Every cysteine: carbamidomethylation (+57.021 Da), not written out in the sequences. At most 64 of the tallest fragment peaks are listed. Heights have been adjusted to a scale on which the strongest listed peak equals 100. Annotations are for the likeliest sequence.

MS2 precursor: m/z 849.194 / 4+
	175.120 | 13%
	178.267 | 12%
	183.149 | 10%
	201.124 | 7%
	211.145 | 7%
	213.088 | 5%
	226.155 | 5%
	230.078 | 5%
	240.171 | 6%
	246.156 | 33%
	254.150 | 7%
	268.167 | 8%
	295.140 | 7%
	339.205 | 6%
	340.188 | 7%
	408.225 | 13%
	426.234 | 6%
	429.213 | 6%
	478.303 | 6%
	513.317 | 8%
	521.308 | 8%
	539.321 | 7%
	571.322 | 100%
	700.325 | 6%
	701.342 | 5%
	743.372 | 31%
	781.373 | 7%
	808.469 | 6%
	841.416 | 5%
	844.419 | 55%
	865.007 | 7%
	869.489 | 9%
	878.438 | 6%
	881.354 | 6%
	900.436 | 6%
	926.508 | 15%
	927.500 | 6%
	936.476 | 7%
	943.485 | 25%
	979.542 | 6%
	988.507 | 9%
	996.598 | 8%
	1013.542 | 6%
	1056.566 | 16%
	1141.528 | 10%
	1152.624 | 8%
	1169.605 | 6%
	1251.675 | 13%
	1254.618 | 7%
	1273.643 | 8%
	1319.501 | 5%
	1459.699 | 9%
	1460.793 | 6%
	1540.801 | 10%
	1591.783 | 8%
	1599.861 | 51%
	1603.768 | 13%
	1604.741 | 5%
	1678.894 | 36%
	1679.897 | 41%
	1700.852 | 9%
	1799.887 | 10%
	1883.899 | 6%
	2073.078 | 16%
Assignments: y_1 at 175.120, y_2 at 246.156, y_5 at 571.322, y_7 at 743.372, y_8 at 844.419, y_9 at 943.485, y_10 at 1056.566, b_2 at 201.124, b_5 at 426.234, b_6 at 539.321, b_23^2 at 1169.605, b_3-18 at 254.150, b_5-18 at 408.225, b_6-18 at 521.308, internal-IP-28 at 183.149, internal-IP at 211.145, internal-DP at 213.088, internal-PGI at 268.167, internal-APGI at 339.205, internal-PLE at 340.188, internal-PGIPL at 478.303
Proposed sequence: ISAPGIPLPLECQLHGQGESGPVLVTGDPIDAR - 0.90
Modifications: only the fixed ones; Elemental formula: C148H241N41O48S; Calculated mass: 3392.7398 Da; Backbone bonds with an ion: 10 of 32; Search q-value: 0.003; Precursor neutral mass: 3392.747 Da

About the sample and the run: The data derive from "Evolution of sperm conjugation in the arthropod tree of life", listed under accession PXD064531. Experimental condition: organism: Cuerna striata; material: spermatostyles (pooled from several males); extract: SDS-PAGE gel slice, in-gel tryptic digest; fraction: gel slice 2. The protease used was trypsin. Data acquired on Orbitrap Fusion Lumos.